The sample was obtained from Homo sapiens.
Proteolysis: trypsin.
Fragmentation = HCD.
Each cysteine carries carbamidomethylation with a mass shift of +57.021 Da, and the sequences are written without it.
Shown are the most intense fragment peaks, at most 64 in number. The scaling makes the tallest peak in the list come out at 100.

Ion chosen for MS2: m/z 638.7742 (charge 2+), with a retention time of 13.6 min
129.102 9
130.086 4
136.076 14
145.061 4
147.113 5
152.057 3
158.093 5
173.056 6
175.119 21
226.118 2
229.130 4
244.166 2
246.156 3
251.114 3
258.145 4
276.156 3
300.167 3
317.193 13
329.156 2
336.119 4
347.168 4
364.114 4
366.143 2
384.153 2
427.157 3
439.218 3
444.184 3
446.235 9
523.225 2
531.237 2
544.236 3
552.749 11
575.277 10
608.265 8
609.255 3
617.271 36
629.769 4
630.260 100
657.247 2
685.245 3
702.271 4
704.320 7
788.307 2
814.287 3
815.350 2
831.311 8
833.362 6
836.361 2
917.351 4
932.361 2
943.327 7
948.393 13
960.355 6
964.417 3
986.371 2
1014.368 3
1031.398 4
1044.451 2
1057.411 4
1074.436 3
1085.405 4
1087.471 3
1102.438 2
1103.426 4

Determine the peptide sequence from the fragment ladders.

Taking the precursor at m/z 638.7742 with its charge of 2+, we get a neutral mass of 1275.534 Da.

y series (read from the C-terminus; start 19.018, water plus a proton):
y1 175.119: +156.101 = R
y2 246.156: +71.037 = A
y3 317.193: +71.037 = A
y4 446.235: +129.042 = E
y5 575.277: +129.042 = E
y6 704.320: +129.043 = E
y7 833.362: +129.042 = E
y8 948.393: +115.031 = D
The gap from the last y ion to the whole peptide (MH+) is 328.15, which corresponds to a stretch of undetermined residues

From a start of one proton (1.007), the b ions read from the N-terminal end:
b 173.056: +172.049 = a gap that fits D + G (order open)
b 329.156: +156.100 = R
b 444.184: +115.028 = D
b 702.271: +258.087 = perhaps E + E
b 831.311: +129.040 = E
b 960.355: +129.044 = E
b 1031.398: +71.043 = A
b 1102.438: +71.040 = A
Last b ion to MH+ minus water: 156.09 = R

Together the steps give <172.049>RDEEEEAAR, with each open stretch written as its mass.

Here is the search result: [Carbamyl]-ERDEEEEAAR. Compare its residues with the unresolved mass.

- [Carbamyl]-E: calculated 172.048, observed 172.049
The whole peptide comes to 1275.533 Da, against 1275.534 measured.

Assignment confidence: 99%
Fragment annotation: 630.260 parent-NH3 2+ | 175.119 y1 | 948.393 y8 | 317.193 y3 | 552.749 y9 2+ | 575.277 y5 | 446.235 y4 | 831.311 b6 | 943.327 b7-NH3 | 704.320 y6 | 833.362 y7 | 960.355 b7 | 173.056 b1 | 158.093 y1-NH3 | 629.769 parent-H2O 2+ | 1031.398 b8 | 1085.405 b9-NH3 | 229.130 y2-NH3 | 145.061 a1 | 702.271 b5 | 246.156 y2 | 1014.368 b8-NH3 | 1074.436 a9 | 427.157 b3-NH3 | 1087.471 y9-NH3 | 814.287 b6-NH3 | 300.167 y3-NH3 | 544.236 y9-NH3 2+ | 685.245 b5-NH3 | 444.184 b3 | 932.361 a7 | 1102.438 b9 | 329.156 b2 | 815.350 y7-H2O